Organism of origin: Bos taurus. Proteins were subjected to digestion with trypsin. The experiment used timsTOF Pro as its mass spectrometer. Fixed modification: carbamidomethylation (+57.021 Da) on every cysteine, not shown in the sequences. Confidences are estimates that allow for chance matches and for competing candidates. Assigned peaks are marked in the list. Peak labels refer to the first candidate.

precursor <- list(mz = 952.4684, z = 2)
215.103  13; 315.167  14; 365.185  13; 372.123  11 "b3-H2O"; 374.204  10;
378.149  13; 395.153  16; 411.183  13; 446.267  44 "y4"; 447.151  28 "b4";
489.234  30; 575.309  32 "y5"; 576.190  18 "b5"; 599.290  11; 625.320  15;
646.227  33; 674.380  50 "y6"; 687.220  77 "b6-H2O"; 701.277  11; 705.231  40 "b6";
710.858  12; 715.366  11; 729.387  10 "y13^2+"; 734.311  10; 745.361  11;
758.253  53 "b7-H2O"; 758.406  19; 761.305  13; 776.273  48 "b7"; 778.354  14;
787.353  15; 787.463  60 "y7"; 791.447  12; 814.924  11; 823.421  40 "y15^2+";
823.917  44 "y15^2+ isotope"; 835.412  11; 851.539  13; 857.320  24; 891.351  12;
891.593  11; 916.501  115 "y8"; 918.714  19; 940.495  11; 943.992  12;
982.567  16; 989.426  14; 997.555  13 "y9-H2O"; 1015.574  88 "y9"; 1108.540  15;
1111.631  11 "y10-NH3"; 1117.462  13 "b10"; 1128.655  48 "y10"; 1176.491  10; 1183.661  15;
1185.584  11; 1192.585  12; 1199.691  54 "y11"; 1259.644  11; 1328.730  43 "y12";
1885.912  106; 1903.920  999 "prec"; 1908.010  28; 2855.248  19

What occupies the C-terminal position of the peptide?
Lysine [K].

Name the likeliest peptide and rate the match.
* EEMGEEAIVELVENGKK (confidence 0.99)

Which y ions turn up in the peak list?
y4, y5, y6, y7, y8, y9, y10, y11, y12, y13 and y15.

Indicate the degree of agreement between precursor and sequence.
Using the theoretical m/z of 952.4695, one obtains an error of -1.2 ppm.

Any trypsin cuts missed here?
1, on the C-terminal side of K16.